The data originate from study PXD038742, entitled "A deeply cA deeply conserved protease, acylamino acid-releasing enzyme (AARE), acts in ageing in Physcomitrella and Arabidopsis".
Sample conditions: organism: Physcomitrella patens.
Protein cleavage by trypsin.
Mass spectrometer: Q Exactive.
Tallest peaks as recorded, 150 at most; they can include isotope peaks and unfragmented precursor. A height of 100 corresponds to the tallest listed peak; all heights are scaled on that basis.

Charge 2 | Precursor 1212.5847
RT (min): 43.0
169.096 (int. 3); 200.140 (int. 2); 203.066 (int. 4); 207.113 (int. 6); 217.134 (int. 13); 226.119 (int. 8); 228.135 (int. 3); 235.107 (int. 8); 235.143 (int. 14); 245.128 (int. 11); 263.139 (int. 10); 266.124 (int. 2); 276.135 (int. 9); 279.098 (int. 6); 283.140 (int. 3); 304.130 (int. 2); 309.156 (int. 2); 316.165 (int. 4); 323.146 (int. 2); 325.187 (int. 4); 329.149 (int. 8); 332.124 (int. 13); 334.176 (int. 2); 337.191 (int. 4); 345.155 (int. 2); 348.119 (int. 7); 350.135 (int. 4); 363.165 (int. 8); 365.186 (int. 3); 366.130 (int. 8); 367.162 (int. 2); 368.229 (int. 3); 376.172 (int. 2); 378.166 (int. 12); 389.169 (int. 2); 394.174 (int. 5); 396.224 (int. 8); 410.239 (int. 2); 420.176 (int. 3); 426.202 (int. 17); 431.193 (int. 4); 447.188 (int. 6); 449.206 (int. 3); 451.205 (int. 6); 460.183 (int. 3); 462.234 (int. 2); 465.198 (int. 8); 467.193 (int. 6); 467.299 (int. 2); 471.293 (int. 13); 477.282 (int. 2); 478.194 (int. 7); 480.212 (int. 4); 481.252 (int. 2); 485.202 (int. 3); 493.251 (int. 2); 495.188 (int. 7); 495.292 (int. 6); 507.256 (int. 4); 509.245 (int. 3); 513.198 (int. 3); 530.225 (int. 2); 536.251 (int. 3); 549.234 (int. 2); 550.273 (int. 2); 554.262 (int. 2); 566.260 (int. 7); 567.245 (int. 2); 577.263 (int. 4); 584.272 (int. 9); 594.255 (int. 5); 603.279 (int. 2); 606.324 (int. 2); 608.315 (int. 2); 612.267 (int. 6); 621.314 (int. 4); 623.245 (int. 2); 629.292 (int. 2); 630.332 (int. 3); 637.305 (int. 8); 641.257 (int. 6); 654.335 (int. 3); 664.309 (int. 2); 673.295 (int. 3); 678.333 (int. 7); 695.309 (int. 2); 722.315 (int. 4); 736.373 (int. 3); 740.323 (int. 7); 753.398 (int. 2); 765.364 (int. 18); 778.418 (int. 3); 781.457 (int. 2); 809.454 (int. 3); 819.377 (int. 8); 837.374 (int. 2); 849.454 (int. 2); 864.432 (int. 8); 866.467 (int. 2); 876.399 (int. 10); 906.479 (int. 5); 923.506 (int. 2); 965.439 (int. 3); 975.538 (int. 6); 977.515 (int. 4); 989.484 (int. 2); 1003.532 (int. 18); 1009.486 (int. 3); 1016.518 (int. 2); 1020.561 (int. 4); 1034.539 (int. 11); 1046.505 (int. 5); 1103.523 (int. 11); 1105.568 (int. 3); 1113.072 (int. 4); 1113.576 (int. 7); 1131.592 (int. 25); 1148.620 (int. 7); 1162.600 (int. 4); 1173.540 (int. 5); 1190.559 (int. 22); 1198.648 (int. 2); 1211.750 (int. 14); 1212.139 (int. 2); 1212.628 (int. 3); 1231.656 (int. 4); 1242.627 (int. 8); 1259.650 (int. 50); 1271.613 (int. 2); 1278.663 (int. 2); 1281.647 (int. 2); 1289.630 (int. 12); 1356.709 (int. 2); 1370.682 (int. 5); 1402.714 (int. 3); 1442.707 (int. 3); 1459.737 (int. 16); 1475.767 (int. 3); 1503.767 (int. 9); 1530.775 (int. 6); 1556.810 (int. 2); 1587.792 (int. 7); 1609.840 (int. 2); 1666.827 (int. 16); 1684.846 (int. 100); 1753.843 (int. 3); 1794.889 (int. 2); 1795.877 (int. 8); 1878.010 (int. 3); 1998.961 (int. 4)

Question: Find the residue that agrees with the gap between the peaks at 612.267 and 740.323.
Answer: The residue matching the gap of 128.056 is glutamine (Q), residue mass 128.059.

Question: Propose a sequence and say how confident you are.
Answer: VYDSFQPGAGLVSGGLGHQQPFY (0.99)

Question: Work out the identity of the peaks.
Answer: 203.066 = DS internal, 207.113 = SF-CO internal, 226.119 = QP internal, 228.135 = GGL internal, 235.107 = SF internal, 235.143 = a2, 245.128 = b2-H2O, 263.139 = b2, 266.124 = HQ internal, 276.135 = FQ internal, 279.098 = YD internal, 283.140 = QPG internal, 323.146 = GHQ internal, 329.149 = y2, 332.124 = DSF-H2O internal, 345.155 = SFQ-H2O internal, 348.119 = YDS-H2O internal, 350.135 = DSF internal, 363.165 = SFQ internal, 366.130 = YDS internal, 378.166 = b3, 396.224 = PGAGL internal, 426.202 = y3, 447.188 = b4-H2O, 451.205 = GHQQ internal, 465.198 = b4, 478.194 = DSFQ internal, 495.292 = PGAGLV internal, 513.198 = YDSF internal, 536.251 = y4-H2O, 554.262 = y4, 584.272 = a5, 594.255 = b5-H2O, 612.267 = b5, 722.315 = b6-H2O, 740.323 = b6, 819.377 = y6, 837.374 = b7, 876.399 = y7, 965.439 = b9, 989.484 = y8, 1046.505 = y9, 1103.523 = y10, 1173.540 = y11-NH3, 1190.559 = y11, 1271.613 = y12-H2O, 1289.630 = y12, 1402.714 = y13, 1442.707 = y14-NH3, 1459.737 = y14, 1530.775 = y15, 1587.792 = y16, 1666.827 = y17-H2O, 1684.846 = y17, 1794.889 = y18-H2O, 1795.877 = y18-NH3, 1998.961 = b20

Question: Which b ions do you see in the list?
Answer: b2, b3, b4, b5, b6, b7, b9 and b20.

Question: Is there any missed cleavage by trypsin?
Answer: None were missed.

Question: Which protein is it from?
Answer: RRM domain-containing protein (LOC112279194, A0A2K1L0S1, Physcomitrium patens), residues 440 to 462.

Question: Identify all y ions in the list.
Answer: y2, y3, y4, y6, y7, y8, y9, y10, y11, y12, y13, y14, y15, y16 and y17.